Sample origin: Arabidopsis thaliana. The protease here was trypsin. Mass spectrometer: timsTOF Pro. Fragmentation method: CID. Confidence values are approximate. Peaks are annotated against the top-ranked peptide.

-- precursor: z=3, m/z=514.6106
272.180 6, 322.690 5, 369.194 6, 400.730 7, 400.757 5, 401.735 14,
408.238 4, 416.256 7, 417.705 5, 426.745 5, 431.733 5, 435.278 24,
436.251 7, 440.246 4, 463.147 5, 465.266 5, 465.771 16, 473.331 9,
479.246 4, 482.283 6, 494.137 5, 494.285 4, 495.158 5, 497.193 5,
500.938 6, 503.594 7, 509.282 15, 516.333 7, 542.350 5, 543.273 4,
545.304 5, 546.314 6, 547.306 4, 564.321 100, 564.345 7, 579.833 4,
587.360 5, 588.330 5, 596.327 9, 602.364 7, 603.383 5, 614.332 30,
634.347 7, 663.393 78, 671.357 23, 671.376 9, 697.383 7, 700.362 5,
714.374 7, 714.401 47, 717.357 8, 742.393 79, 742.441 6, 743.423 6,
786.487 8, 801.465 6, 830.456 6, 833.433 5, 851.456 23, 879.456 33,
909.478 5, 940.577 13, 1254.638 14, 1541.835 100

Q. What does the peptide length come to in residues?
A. Residue count: 13.

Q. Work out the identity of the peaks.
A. 369.19 is b3-NH3, 400.73 is y6 2+, 435.28 is y3, 436.25 is y7 2+, 482.28 is b4-NH3, 546.31 is y4-H2O, 564.32 is y4, 596.33 is b5-H2O, 614.33 is b5, 663.39 is y5, 671.36 is b6, 714.40 is a7, 742.39 is b7, 851.46 is a8, 879.46 is b8, 1254.64 is b11, 1541.84 is precursor

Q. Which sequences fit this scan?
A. TRQLDGAHVEFLR
Assignment confidence: 99%

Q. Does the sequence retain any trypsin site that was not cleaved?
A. Yes, 1; the enzyme did not cut after R2.